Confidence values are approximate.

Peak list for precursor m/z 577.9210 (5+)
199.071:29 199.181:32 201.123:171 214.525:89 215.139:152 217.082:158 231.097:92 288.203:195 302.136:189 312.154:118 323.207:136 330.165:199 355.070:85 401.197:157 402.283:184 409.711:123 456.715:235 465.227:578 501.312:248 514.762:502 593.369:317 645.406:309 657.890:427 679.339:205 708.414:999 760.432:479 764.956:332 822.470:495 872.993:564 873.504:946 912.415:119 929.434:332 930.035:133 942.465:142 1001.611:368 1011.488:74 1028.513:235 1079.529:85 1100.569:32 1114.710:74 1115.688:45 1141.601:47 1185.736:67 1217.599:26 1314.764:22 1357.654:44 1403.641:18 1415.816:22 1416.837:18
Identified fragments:
m/z 402.283: y3 +VKR
m/z 645.406: y6 +SGV
m/z 323.207: y6^2
m/z 760.432: y7 +D
m/z 873.504: y8 +L
m/z 1001.611: y9 +K
m/z 501.312: y9^2
m/z 1185.736: y11 +AI
m/z 593.369: y11^2
m/z 1314.764: y12 +E
m/z 657.890: y12^2
m/z 1415.816: y13 +T
m/z 708.414: y13^2
m/z 764.956: y14^2 +I
m/z 822.470: y15^2 +D
m/z 872.993: y16^2 +T
m/z 401.197: b7^2
m/z 465.227: b8^2 +Q
m/z 1028.513: b9 +V
m/z 514.762: b9^2
m/z 1141.601: b10 +L
m/z 679.339: b12^2 +TD
m/z 912.415: b8-NH3
m/z 456.715: b8-NH3^2
m/z 1011.488: b9-NH3
m/z 199.071: int(TD-H2O)
m/z 215.139: int(LT)
m/z 217.082: int(TD)
m/z 231.097: int(TE)
m/z 302.136: int(TEA)
m/z 312.154: int(LTD-H2O)
m/z 330.165: int(LTD)
Potential peptides:
1. KTAHSFEQVLTDITEAIKLDSGVVKR: 0.99
Chemical formula: C127H213N35O41 | Monoisotopic mass: 2884.5658 Da | Precursor mass error: +1.0 ppm | Intensity explained: 85% | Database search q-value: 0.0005 | Source protein: Serine/threonine-protein kinase DCLK2 (Dclk2, Q6PGN3) | Location: 218-243 | Measured neutral mass: 2884.569 Da

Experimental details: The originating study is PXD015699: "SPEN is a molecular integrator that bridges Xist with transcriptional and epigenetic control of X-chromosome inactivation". The biological source of the sample is Mus musculus. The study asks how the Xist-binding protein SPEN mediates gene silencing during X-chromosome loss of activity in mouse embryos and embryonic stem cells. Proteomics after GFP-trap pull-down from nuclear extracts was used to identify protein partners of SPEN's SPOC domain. Experimental condition: material: nuclear extract; extract: GFP-trap immunoprecipitate. The enzyme used for digestion was trypsin. Instrument: Q Exactive HF-X (fragmentation by HCD).